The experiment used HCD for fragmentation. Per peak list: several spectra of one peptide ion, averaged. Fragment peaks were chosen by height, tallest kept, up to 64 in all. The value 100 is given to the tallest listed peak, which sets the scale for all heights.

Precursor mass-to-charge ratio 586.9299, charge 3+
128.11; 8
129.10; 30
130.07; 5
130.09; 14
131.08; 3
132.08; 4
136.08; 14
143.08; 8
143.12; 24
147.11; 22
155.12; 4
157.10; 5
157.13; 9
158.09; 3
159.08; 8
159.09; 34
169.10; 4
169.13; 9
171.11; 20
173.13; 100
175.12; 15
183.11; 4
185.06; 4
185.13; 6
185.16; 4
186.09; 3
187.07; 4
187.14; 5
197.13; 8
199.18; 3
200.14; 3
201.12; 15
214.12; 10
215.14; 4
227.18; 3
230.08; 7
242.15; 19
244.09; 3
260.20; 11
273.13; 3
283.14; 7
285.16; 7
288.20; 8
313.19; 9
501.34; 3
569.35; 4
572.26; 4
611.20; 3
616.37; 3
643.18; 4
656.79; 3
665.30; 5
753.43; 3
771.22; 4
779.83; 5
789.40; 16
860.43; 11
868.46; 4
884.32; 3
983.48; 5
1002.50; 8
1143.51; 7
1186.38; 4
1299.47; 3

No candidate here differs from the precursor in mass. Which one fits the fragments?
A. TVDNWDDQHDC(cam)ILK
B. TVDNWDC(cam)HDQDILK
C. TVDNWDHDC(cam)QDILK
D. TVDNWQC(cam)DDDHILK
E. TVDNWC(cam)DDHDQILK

Result: E, TVDNWC(cam)DDHDQILK. Count the b and y ions that match: 8 for A, 10 for B, 9 for C, 9 for D and 13 for E.

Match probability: 99%
Assignments: 129.10 [y1-H2O] | 130.09 [y1-NH3] | 147.11 [y1] | 159.09 [immonium W] | 173.13 [a2] | 183.11 [b2-H2O] | 187.14 [y3 2+] | 199.18 [internal IL-CO] | 201.12 [b2] | 227.18 [internal IL] | 230.08 [internal DN] | 242.15 [internal QI] | 244.09 [internal DQ] | 260.20 [y2] | 501.34 [y4] | 572.26 [y9 2+] | 616.37 [y5] | 656.79 [y10-NH3 2+] | 665.30 [y10 2+] | 753.43 [y6] | 779.83 [y12 2+] | 868.46 [y7] | 983.48 [y8] | 1143.51 [y9]